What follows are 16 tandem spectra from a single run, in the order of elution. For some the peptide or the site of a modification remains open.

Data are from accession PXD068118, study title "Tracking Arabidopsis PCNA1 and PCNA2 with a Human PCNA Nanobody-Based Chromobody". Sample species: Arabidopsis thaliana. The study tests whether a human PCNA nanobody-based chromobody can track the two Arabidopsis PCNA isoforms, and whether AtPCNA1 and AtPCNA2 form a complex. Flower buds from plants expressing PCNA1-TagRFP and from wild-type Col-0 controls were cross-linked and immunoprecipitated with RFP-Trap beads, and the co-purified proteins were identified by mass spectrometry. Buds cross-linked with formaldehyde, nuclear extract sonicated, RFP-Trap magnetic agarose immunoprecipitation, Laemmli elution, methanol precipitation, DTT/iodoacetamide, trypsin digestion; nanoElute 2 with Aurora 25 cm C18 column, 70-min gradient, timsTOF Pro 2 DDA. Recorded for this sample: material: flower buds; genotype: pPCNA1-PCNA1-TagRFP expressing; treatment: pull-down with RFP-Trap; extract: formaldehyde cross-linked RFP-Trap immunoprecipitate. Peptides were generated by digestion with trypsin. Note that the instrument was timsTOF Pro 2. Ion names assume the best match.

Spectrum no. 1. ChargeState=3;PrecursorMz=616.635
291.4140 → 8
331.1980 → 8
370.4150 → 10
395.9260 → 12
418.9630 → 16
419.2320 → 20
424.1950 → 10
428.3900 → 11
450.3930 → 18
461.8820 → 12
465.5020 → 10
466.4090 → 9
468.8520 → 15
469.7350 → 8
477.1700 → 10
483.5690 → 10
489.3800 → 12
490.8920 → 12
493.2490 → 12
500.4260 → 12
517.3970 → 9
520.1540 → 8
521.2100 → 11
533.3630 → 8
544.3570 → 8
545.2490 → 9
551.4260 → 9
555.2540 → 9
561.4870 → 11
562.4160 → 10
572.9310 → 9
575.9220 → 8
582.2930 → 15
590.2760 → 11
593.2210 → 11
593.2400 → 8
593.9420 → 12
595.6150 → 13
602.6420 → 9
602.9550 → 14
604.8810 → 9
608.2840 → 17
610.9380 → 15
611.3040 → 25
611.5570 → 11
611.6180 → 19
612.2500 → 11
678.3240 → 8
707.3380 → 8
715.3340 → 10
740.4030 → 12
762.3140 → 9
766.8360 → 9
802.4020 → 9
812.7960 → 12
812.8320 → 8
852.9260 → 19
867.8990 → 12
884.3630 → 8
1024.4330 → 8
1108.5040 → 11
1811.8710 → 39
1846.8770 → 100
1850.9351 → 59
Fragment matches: no assignments
Candidate sequences: not identified
Precursor neutral mass: 1846.883 Da

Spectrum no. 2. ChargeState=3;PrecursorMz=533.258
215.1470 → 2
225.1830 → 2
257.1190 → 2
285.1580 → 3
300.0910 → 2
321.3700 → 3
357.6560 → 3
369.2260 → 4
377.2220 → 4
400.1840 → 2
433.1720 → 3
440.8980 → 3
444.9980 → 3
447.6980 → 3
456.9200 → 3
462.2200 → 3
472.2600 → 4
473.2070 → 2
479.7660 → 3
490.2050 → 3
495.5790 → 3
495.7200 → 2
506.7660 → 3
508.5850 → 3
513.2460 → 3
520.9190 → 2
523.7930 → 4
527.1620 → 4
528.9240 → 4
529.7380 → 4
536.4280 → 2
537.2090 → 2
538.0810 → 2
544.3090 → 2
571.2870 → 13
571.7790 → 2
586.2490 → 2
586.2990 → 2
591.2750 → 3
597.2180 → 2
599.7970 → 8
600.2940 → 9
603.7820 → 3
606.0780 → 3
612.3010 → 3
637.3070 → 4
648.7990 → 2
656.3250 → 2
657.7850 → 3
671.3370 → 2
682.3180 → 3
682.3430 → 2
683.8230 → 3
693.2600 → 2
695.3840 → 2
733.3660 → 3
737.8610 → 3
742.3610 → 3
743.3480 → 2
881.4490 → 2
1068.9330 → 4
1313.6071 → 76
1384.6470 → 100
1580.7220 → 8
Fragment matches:
369.2260,y3
377.2220,y6²⁺
506.7660,y9²⁺
571.2870,y10²⁺
599.7970,y11²⁺
1313.6071,y12
1384.6470,y13
462.2200,y13³⁺
742.3610,y14²⁺
285.1580,b4
400.1840,b5
586.2490,b7
591.2750,y11-NH3²⁺
648.7990,y12-NH3²⁺
683.8230,y13-H2O²⁺
733.3660,y14-H2O²⁺
600.2940,y11²⁺ 13C
Candidate sequences:
1. GGVAN(deam)GESGDVERPPR (high)
Modifications: deamidation on N5
Molecular formula: C64H104N22O26
Calculated mass: 1596.7492 Da
Cleavages seen: 8 of 15
Precursor neutral mass: 1596.752 Da
Residues the ladder does not order: S8-D10, V11-R13, P14-R16

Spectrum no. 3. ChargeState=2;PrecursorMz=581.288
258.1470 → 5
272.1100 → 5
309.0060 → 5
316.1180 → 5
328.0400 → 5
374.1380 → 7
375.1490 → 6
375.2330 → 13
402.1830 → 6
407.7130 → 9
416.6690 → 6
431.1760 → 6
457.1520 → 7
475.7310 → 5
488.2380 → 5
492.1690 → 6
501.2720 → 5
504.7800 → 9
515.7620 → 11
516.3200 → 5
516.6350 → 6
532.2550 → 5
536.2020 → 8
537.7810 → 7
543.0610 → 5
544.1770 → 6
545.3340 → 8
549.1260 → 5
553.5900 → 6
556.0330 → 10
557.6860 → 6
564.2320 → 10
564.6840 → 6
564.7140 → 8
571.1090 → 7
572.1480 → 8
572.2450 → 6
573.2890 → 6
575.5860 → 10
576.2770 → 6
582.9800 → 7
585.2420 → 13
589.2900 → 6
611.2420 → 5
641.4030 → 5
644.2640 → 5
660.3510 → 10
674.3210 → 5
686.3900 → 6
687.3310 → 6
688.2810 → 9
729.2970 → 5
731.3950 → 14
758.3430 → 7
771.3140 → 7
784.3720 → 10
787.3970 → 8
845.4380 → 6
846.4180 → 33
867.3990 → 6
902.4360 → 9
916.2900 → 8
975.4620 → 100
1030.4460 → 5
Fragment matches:
545.3340,y5
660.3510,y6
731.3950,y7
846.4180,y8
975.4620,y9
488.2380,y9²⁺
431.1760,b4
688.2810,b7
258.1470,y2-H2O
Candidate sequences:
1. SVEDAN(deam)AVVEK (high)
Modifications: deamidation on N6
Molecular formula: C48H80N12O21
Calculated mass: 1160.5561 Da
Cleavages seen: 6 of 10
Precursor neutral mass: 1160.561 Da
Residues the ladder does not order: S1-V2, V8-K11

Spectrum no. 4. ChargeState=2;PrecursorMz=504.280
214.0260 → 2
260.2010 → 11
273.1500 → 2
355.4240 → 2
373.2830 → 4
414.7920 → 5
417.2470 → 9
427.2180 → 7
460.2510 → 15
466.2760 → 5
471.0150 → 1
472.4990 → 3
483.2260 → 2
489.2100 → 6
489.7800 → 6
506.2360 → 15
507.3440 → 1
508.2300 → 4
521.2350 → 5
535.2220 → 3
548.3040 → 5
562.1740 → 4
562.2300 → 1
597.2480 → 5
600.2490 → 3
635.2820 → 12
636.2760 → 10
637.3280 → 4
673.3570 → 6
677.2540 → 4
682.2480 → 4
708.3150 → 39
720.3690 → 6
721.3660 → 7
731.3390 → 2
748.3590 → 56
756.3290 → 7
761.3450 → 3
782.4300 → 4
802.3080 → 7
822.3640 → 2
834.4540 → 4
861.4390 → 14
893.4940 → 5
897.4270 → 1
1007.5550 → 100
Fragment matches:
260.2010,y2
373.2830,y3
506.2360,b4
635.2820,b5
748.3590,b6
861.4390,b7
460.2510,y7-NH3²⁺
489.2100,b4-NH3
731.3390,b6-NH3
720.3690,a6
1007.5550,parent
Candidate sequences:
1. ARYDEIIK (very low)
Precursor neutral mass: 1006.545 Da

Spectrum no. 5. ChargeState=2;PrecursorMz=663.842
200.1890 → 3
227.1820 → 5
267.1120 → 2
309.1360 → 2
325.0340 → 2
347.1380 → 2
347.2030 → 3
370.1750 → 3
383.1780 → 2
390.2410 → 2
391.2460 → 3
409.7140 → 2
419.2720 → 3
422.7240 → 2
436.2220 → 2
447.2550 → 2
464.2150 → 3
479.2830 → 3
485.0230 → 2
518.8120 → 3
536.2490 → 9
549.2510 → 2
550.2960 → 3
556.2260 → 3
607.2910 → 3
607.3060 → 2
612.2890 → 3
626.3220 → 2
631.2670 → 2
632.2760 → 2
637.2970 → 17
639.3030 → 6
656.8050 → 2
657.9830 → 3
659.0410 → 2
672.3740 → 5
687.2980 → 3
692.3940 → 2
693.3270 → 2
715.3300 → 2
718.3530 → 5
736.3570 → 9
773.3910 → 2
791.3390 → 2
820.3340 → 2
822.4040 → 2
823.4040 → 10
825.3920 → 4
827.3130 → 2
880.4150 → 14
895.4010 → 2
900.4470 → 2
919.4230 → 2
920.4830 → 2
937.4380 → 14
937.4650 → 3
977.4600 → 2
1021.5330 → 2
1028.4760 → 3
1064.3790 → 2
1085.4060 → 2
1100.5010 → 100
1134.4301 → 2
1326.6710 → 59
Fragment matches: no assignments
Candidate sequences: unidentified
Precursor neutral mass: 1325.669 Da

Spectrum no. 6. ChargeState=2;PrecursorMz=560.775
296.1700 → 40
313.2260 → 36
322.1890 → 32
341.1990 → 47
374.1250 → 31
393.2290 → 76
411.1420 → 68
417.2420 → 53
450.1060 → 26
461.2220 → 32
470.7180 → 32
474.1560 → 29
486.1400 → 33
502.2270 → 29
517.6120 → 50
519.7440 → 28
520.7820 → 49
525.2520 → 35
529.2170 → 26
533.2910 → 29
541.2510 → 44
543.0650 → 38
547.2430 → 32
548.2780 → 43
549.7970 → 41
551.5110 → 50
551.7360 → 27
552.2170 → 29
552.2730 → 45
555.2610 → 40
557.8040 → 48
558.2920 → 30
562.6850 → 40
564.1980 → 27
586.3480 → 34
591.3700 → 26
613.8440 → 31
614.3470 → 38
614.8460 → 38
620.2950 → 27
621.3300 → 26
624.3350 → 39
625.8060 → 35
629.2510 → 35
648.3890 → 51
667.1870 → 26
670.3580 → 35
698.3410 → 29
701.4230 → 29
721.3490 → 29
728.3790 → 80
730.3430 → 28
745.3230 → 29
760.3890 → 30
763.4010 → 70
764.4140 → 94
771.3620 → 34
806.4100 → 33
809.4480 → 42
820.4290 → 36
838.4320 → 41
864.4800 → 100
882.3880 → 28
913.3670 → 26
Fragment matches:
322.1890,y2
393.2290,y3
591.3700,y5
648.3890,y6
763.4010,y7
820.4290,y8
525.2520,y11²⁺
629.2510,b8
Candidate sequences:
1. AGDGGN(deam)GVVAFR (fairly high)
Modifications: deamidation on N6
Molecular formula: C47H73N15O17
Calculated mass: 1119.5309 Da
Cleavages seen: 8 of 11
Precursor neutral mass: 1119.535 Da
Residues the ladder does not order: G2-G4, F11-R12

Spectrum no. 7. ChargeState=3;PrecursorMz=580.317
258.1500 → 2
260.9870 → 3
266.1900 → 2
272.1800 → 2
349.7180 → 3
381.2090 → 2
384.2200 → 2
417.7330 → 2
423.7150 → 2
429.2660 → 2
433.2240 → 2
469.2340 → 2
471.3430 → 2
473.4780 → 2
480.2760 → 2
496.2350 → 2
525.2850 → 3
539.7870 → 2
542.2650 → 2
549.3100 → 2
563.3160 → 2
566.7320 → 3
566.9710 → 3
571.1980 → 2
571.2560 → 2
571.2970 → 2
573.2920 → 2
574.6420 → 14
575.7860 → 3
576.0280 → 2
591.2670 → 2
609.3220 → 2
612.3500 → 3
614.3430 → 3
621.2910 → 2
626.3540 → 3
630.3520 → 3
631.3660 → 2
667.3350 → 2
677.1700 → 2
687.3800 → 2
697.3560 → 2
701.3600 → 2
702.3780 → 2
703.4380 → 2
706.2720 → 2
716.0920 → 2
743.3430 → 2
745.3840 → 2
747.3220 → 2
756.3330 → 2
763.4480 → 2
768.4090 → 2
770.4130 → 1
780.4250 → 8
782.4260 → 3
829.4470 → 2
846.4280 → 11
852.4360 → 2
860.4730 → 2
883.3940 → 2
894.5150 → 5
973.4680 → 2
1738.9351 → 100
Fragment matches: no assignments
Candidate sequences: none found
Precursor neutral mass: 1737.929 Da

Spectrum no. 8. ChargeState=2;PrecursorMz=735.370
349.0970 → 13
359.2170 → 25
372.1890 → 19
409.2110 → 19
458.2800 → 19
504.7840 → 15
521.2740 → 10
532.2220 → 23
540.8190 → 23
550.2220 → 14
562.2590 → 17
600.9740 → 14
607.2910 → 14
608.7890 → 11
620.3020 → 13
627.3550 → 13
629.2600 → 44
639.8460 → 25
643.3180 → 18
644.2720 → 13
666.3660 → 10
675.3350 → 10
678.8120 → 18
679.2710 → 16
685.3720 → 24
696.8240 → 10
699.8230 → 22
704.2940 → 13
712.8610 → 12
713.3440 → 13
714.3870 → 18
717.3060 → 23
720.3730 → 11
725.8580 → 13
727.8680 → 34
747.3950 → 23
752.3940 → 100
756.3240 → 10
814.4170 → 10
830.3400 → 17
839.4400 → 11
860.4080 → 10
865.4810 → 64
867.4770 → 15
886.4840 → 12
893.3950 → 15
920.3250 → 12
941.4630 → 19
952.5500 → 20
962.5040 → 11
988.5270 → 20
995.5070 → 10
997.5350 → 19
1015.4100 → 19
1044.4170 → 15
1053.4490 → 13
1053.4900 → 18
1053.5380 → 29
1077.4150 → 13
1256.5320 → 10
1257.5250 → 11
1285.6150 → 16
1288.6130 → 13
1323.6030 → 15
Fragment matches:
752.3940,y6
865.4810,y7
1053.5380,y9
607.2910,y10²⁺
725.8580,parent-H2O²⁺
Candidate sequences:
1. IAAC(cam)GMISQYNLK selected as M+1 (medium)
Precursor neutral mass: 1468.725 Da (M+1 peak)

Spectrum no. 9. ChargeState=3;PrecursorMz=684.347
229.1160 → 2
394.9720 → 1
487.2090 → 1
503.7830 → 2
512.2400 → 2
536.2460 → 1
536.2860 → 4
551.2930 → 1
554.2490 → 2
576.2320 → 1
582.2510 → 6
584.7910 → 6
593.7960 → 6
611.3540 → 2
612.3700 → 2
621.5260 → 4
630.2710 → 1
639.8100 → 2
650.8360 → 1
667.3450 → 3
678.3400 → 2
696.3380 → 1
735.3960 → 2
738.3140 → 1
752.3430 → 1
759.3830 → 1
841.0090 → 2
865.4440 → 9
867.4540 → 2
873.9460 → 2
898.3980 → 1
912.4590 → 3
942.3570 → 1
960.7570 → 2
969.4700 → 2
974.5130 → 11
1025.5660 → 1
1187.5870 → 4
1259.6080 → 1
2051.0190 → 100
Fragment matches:
611.3540,y5
974.5130,y8
593.7960,y10²⁺
735.3960,y13²⁺
969.4700,y17²⁺
229.1160,b2
582.2510,b5
752.3430,b7
865.4440,b8
584.7910,y10-H2O²⁺
1259.6080,b12-H2O
678.3400,parent-H2O³⁺
2051.0190,parent
576.2320,int. PDAEY
Candidate sequences:
1. IDSEHLGIPDAEYHSIVR (fairly high)
Modifications: none
Molecular formula: C90H139N25O30
Calculated mass: 2050.0120 Da
Cleavages seen: 7 of 17
Precursor neutral mass: 2050.019 Da
Residues the ladder does not order: S3-H5, L6-G7, P9-D10, A11-Y13, H14-R18

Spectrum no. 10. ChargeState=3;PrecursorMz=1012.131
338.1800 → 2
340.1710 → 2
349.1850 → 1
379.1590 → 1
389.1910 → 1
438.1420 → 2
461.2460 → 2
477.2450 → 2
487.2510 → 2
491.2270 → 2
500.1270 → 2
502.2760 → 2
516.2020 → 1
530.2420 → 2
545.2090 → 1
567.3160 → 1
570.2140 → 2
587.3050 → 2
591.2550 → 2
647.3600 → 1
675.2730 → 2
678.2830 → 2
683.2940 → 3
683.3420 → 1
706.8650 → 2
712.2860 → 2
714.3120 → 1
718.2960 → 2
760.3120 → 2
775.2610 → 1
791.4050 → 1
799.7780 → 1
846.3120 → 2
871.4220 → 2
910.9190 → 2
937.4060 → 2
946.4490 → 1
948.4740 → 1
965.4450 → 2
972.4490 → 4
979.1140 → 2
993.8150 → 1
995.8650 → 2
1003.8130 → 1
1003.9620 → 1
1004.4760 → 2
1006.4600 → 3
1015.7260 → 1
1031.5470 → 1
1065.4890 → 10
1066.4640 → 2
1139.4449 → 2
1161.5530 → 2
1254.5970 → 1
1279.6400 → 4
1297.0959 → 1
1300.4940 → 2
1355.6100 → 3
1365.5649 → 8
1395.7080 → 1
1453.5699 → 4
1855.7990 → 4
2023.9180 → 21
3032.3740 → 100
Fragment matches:
965.4450,y8
1066.4640,y9
791.4050,y14²⁺
948.4740,y17²⁺
1297.0959,y23²⁺
714.3120,b7
1365.5649,b12
760.3120,y6-NH3
1161.5530,y10-H2O
Candidate sequences:
1. TPQNSADC(cam)TYNLSSTLTLTSTQ(deam)YNSHK selected as M+1 (low)
2. TPQN(deam)SADC(cam)TYN(deam)LSSTLTLTSTQYNSHK (very low)
Precursor neutral mass: 3033.371 Da (M+1 peak)

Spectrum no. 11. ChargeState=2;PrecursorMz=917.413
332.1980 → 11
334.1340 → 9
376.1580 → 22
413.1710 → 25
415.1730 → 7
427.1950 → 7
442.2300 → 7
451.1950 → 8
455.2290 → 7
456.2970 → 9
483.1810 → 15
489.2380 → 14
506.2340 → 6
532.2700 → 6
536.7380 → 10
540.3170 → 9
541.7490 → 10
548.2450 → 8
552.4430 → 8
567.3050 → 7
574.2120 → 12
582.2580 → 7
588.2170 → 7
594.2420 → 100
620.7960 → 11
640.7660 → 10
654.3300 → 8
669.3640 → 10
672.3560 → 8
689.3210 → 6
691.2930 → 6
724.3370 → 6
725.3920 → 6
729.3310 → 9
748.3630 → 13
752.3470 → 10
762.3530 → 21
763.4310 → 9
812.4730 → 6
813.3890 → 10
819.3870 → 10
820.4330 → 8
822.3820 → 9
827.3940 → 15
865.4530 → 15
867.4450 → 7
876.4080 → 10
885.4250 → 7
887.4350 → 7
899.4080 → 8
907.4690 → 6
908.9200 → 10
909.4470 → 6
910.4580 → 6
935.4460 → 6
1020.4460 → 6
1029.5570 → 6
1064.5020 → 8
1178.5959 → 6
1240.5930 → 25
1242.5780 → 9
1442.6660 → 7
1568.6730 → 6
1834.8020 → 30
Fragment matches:
594.2420,y5
376.1580,b3
489.2380,b4
691.2930,b6
1240.5930,b11
620.7960,b11²⁺
762.3530,b14²⁺
689.3210,y6-H2O
Candidate sequences:
1. LM(ox)DIDSEHLGIPDAEY (low)
Precursor neutral mass: 1832.811 Da

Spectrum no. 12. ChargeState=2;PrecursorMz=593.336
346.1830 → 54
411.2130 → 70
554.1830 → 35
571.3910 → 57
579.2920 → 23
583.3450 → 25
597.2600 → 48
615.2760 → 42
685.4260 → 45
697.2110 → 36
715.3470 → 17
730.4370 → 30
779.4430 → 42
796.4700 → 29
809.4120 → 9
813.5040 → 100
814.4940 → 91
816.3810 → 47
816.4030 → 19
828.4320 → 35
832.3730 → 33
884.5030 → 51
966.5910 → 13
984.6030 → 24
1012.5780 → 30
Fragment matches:
571.3910,y5
685.4260,y6
813.5040,y7
615.2760,b6
796.4700,y7-NH3
966.5910,y9-NH3
597.2600,b6-H2O
809.4120,b8-H2O
Candidate sequences:
1. SN(deam)GIQNVLALR (medium)
Precursor neutral mass: 1184.657 Da

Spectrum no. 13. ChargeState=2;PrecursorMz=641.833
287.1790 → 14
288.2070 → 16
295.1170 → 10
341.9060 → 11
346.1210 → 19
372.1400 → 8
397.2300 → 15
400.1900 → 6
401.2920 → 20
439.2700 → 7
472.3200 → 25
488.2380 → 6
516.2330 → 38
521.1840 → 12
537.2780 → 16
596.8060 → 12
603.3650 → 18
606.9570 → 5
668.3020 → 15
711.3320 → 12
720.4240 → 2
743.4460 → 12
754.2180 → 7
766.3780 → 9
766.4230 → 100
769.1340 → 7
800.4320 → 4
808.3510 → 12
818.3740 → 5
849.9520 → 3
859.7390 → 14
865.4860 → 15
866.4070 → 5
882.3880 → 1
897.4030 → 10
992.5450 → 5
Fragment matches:
288.2070,y2
401.2920,y3
472.3200,y4
603.3650,y5
766.4230,y6
865.4860,y7
516.2330,b5
596.8060,y10-H2O²⁺
488.2380,a5
Candidate sequences:
1. ASEEVYMALLR selected as M+1 (high)
Modifications: none
Molecular formula: C56H92N14O18S
Calculated mass: 1280.6435 Da
Cleavages seen: 6 of 10
Precursor neutral mass: 1281.651 Da (M+1 peak)
Residues the ladder does not order: A1-E4, L10-R11

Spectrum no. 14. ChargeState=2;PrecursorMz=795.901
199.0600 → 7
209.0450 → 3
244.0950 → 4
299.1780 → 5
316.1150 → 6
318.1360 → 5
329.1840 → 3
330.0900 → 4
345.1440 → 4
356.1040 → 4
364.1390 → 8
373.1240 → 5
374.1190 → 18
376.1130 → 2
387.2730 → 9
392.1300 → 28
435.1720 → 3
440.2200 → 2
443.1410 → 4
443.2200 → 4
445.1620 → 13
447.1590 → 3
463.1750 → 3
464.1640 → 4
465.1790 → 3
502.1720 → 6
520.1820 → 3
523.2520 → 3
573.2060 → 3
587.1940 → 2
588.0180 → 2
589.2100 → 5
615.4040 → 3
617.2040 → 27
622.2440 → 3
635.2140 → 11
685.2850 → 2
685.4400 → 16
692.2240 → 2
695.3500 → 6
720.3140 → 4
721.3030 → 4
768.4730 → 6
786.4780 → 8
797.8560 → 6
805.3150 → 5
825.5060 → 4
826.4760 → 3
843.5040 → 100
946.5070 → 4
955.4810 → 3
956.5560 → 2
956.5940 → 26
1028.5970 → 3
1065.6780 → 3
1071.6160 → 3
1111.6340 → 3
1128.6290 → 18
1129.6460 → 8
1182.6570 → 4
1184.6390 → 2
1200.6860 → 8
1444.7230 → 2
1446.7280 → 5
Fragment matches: no assignments
Candidate sequences: unknown
Precursor neutral mass: 1589.787 Da

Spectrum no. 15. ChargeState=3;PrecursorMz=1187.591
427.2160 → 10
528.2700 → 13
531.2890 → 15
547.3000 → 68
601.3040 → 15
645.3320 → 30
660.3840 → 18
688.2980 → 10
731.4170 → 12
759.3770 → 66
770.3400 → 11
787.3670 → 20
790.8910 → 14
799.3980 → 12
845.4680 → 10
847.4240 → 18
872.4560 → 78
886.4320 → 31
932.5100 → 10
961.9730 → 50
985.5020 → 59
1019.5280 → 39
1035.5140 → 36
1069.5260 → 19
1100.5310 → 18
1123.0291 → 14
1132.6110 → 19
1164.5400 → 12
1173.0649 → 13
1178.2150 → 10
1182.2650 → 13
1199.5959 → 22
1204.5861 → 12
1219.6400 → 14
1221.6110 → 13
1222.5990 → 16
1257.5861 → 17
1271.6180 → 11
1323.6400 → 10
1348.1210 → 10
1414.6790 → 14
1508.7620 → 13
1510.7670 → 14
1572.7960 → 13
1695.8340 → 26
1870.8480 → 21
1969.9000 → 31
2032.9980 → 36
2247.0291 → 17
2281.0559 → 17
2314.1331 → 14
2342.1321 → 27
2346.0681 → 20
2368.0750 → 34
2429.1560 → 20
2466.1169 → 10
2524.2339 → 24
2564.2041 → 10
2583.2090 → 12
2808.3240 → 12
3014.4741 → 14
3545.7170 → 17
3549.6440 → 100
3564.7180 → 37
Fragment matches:
731.4170,y6
845.4680,y7
932.5100,y8
1019.5280,y9
1132.6110,y10
1219.6400,y11
1510.7670,y14
1069.5260,b20²⁺
2342.1321,b22
2429.1560,b23
1271.6180,b24²⁺
847.4240,y16-NH3²⁺
1572.7960,b15-NH3
2032.9980,b19-H2O
2524.2339,b24-H2O
2314.1331,a22
Candidate sequences:
1. ESEGGLFKPTDTLTLTC(cam)TVSGFSLSSNTVAWVR (low)
Precursor neutral mass: 3559.751 Da

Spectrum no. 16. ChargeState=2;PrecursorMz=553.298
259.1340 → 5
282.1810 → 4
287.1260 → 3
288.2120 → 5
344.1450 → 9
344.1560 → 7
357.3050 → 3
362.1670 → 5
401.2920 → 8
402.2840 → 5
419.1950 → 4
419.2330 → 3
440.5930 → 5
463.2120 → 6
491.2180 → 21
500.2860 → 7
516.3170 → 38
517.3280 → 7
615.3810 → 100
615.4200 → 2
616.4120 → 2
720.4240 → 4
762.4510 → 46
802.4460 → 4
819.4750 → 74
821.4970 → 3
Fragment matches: no assignments
Candidate sequences: no peptide assigned
Precursor neutral mass: 1104.581 Da